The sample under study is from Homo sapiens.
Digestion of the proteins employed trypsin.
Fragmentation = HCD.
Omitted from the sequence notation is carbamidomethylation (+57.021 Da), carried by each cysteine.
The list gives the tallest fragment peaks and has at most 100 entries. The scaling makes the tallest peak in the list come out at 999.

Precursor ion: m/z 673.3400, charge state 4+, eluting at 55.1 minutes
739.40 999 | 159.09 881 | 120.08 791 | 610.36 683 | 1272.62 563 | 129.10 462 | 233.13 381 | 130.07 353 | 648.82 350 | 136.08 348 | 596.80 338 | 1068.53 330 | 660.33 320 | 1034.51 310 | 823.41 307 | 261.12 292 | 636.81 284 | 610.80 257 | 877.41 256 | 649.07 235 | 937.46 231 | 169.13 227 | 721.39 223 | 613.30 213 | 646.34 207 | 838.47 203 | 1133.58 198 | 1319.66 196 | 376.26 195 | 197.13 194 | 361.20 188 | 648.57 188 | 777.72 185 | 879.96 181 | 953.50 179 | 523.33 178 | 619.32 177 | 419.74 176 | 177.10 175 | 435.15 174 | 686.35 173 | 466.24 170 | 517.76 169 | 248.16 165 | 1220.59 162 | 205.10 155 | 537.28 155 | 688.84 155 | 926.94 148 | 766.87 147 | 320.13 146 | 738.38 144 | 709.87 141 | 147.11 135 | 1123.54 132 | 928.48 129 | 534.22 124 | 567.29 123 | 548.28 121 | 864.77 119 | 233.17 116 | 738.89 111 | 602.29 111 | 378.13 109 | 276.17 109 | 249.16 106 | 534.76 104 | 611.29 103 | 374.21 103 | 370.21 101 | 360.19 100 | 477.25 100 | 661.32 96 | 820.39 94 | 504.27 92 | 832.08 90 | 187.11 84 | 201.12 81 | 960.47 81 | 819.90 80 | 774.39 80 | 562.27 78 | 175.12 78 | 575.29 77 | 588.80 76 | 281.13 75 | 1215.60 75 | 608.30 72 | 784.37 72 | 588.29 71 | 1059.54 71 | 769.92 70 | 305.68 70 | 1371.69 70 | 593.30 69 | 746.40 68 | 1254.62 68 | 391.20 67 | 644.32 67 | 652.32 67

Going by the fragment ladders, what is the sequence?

With m/z 673.3400 and charge 4+, the precursor has a neutral mass of 2689.331 Da.

y series, C-terminal end first, starting from the mass of water plus a proton (19.018):
y1 147.11: +128.09 = K
y2 248.16: +101.05 = T
y3 376.26: +128.10 = K
y4 523.33: +147.07 = F
y5 610.36: +87.03 = S
y6 739.40: +129.04 = E
y7 838.47: +99.07 = V
y8 953.50: +115.03 = D
y9 1068.53: +115.03 = D
y10 1215.60: +147.07 = F
y11 1272.62: +57.02 = G
y12 1371.69: +99.07 = V
Last y ion to MH+: 1318.65 = a gap, not read here

b series, N-terminal end first, starting from the mass of a proton (1.007):
b2 197.13: +196.12 = tentatively P + V, order unknown
b3 360.19: +163.06 = Y
b ion 1133.58: +773.39 = a gap, not read here
b ion 1319.66: +186.08 = W

Together the steps give <gap 196.12>Y<gap 773.39>WVGFDDVESFKTK, with each open stretch written as its mass.

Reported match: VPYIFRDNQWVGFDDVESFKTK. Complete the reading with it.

- VP: calculated 196.121, observed 196.12
- IFRDNQ: calculated 773.382, observed 773.39
Peptide mass: 2689.318 Da (calculated).

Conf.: 0.99
Identified fragments:
- y1, 147.11
- y2, 248.16
- y3, 376.26
- y4, 523.33
- y5, 610.36
- y5++, 305.68
- y6, 739.40
- y6++, 370.21
- y7, 838.47
- y7++, 419.74
- y8, 953.50
- y8++, 477.25
- y9, 1068.53
- y9++, 534.76
- y10, 1215.60
- y10++, 608.30
- y11, 1272.62
- y11++, 636.81
- y12, 1371.69
- y12++, 686.35
- y19+++, 777.72
- y20+++, 832.08
- y21++++, 648.57
- b2, 197.13
- b3, 360.19
- b9, 1133.58
- b9++, 567.29
- b10, 1319.66
- b10++, 660.33
- b11++, 709.87
- b12++, 738.38
- b15++, 926.94
- y1-H2O, 129.10
- y6-H2O, 721.39
- y6-H2O++, 361.20
- y11-H2O, 1254.62
- a2, 169.13
- internal-GF-CO, 177.10
- internal-GF, 205.10
- internal-PY-CO, 233.13
- internal-PY, 261.12
- internal-FK, 276.17
- internal-GFD, 320.13
- internal-PYI, 374.21
- internal-FDD, 378.13
- internal-GFDD, 435.15
- imm(F), 120.08
- imm(Y), 136.08
- imm(W), 159.09
- y21++++ M+1, 648.82
- y21++++ M+2, 649.07